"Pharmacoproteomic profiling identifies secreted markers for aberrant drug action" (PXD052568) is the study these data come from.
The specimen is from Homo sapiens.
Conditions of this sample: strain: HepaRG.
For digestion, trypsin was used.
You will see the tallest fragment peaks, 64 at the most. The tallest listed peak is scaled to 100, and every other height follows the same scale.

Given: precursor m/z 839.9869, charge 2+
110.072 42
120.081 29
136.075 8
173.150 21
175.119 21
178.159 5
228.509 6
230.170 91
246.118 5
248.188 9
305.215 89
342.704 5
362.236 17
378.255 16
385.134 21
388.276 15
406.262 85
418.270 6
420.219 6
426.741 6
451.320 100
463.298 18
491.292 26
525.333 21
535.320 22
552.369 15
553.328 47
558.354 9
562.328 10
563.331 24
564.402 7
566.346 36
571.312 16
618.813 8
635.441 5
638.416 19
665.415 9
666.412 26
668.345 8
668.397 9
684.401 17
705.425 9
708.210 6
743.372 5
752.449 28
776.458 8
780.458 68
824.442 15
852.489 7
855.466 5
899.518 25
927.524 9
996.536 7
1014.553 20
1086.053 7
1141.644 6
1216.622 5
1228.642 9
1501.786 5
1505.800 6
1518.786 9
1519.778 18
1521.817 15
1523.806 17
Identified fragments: 451.320 -> y1 | 566.346 -> y2 | 665.415 -> y3 | 752.449 -> y4 | 899.518 -> y5 | 406.262 -> b1 | 553.328 -> b2 | 666.412 -> b3 | 780.458 -> b4 | 927.524 -> b5 | 1014.553 -> b6 | 1228.642 -> b8 | 535.320 -> b2-18 | 996.536 -> b6-18 | 525.333 -> a2 | 638.416 -> a3 | 120.081 -> immonium F | 305.215 -> cleaved tag
Proposed peptide: (tmtpro)-TFLNFSVDK(tmtpro)
Match probability: 0.99
Formula: C66[13C]14H125N13[15N]4O21
Matched intensity: 51%
Bonds covered: 8 of 8
Protein: Annexin A9 (ANXA9, O76027)
Neutral mass: 1677.959 Da